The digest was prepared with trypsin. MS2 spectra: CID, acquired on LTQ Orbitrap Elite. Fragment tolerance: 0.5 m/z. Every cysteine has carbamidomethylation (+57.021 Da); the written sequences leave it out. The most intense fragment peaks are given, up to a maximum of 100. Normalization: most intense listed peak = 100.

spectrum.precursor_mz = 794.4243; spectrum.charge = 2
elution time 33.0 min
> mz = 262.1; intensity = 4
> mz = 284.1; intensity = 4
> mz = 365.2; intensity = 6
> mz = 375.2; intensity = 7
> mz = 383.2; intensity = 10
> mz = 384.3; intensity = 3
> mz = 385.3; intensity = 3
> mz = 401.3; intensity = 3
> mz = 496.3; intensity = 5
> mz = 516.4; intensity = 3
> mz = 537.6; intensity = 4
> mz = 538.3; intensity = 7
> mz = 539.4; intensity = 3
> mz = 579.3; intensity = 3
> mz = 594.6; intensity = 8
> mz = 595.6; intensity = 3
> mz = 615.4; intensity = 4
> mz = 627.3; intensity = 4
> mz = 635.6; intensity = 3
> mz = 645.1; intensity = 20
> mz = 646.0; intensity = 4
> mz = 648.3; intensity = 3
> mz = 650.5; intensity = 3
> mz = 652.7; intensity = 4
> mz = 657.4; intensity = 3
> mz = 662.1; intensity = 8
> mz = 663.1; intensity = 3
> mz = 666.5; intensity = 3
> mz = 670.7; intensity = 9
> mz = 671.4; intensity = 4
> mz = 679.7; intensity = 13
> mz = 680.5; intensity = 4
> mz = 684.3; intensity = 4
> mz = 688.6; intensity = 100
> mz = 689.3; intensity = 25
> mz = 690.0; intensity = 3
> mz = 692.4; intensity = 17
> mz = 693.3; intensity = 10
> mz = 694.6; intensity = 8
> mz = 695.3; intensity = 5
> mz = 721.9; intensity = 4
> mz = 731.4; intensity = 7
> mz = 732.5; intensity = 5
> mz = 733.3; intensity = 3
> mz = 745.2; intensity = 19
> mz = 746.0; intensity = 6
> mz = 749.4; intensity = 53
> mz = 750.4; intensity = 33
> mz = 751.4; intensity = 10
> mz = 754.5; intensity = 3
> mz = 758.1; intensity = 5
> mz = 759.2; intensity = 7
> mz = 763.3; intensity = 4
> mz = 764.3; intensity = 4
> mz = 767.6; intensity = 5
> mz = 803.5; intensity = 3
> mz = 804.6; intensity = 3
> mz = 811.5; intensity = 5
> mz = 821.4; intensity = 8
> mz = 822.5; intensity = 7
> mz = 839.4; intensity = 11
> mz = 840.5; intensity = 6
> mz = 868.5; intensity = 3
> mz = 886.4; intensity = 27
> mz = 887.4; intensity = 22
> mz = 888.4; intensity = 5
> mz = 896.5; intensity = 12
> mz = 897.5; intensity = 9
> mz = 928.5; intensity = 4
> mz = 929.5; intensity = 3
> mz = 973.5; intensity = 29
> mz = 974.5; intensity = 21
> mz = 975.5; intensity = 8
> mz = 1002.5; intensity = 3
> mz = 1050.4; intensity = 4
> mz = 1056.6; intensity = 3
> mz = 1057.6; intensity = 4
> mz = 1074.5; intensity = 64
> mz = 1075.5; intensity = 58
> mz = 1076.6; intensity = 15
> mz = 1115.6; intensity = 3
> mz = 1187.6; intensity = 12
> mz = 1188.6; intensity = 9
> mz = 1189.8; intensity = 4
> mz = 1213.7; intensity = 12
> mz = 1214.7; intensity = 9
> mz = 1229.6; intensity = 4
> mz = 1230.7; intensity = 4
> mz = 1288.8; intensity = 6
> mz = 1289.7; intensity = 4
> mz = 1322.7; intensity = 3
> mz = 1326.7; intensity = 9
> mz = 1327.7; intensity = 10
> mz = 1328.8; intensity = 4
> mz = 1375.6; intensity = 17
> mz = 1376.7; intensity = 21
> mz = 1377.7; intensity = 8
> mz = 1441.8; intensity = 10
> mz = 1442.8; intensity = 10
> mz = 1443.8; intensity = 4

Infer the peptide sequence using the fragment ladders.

Precursor neutral mass is 1586.834 Da (m/z 794.4243, charge state 2+).

The y-ion series, read from the C-terminus, with a start of 19.018 (water plus a proton):
y2 262.1: +243.1 = perhaps D + K/Q, or E + N, or G + W, or R + S (order unknown)
y3 375.2: +113.1 = L/I
y4 538.3: +163.1 = Y
y6 692.4: +154.1 = perhaps G + P (order unknown)
y7 749.4: +57.0 = G
y8 886.4: +137.0 = H
y9 973.5: +87.1 = S
y10 1074.5: +101.0 = T
y11 1187.6: +113.1 = L/I
y12 1288.8: +101.2 = T
y13 1375.6: +86.8 = S
From the final y ion to the whole peptide (MH+): 212.2 = perhaps D + P, or L/I + V (order unknown)

b series, N-terminal end first, starting from the mass of a proton (1.007):
b? 401.3: +400.3 = unidentified residues
b? 615.4: +214.1 = perhaps D + V, or L/I + T (order unknown)
b? 839.4: +224.0 = perhaps H + S (order unknown)
b? 896.5: +57.1 = G
b? 1213.7: +317.2 = perhaps M + W (order unknown)
b? 1326.7: +113.0 = L/I
b? 1441.8: +115.1 = D
MH+ - H2O - last b ion: 128.0 = K/Q

These singly charged ions give only part of the sequence: [212.2]STLTSHG[154.1]YLD(K/Q). Leu and Ile weigh the same, so both are written L.

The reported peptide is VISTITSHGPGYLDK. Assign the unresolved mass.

212.2: VI, 212.152 by calculation
154.1: PG, 154.074 by calculation
Peptide mass: 1586.830 Da (calculated).

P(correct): 99%
Interpreted peaks: {"y2": 262.1, "y3": 375.2, "b4-H2O": 383.2, "b4": 401.3, "b5-H2O": 496.3, "y4": 538.3, "y4 isotope": 539.4, "b6": 615.4, "y12++": 645.1, "y13++": 688.6, "y6": 692.4, "y7-H2O": 731.4, "y14++": 745.2, "y7": 749.4, "y7 isotope": 750.4, "a8": 811.5, "b8-H2O": 821.4, "b8": 839.4, "b8 isotope": 840.5, "y8": 886.4, "b9": 896.5, "b9 isotope": 897.5, "y9": 973.5, "y9 isotope": 974.5, "y10": 1074.5, "y11": 1187.6, "y11 isotope": 1188.6, "b12": 1213.7, "b12 isotope": 1214.7, "y12": 1288.8, "y12 isotope": 1289.7, "b13": 1326.7, "y13": 1375.6, "b14": 1441.8, "b14 isotope": 1442.8}